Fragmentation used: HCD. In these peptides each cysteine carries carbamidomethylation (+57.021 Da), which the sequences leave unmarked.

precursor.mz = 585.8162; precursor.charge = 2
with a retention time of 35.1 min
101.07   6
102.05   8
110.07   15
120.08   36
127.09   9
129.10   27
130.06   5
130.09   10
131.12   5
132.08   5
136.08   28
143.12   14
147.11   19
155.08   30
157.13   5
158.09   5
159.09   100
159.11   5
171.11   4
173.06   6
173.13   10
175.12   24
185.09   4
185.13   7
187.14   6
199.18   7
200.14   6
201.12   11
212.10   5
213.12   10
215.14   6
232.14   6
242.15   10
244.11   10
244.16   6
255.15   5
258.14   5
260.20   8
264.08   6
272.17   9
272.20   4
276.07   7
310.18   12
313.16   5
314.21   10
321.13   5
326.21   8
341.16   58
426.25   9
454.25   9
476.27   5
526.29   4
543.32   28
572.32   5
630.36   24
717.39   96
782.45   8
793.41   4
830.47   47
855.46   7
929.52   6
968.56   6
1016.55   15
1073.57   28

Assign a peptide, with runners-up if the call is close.
PGWLSSPTLGR (0.99)

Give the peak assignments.
175.12 = y1; 232.14 = y2; 543.32 = y5; 630.36 = y6; 717.39 = y7; 830.47 = y8; 1016.55 = y9; 1073.57 = y10; 155.08 = b2; 341.16 = b3; 454.25 = b4; 158.09 = y1-NH3; 526.29 = y5-NH3; 127.09 = a2; 313.16 = a3; 426.25 = a4; 143.12 = int LG-CO; 171.11 = int LG; 173.13 = int LS-CO; 185.09 = int SP; 187.14 = int TL-CO; 201.12 = int LS; 215.14 = int TL; 244.11 = int GW; 159.09 = imm. W

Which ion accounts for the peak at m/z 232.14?
The peak at m/z 232.14 is the ion y2, which here means the last 2 residues (GR), charge 1+.

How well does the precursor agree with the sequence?
That is an error of -1.2 ppm, since the calculated m/z is 585.8169.

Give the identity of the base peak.
m/z 159.09 = imm. W; the immonium ion of tryptophan.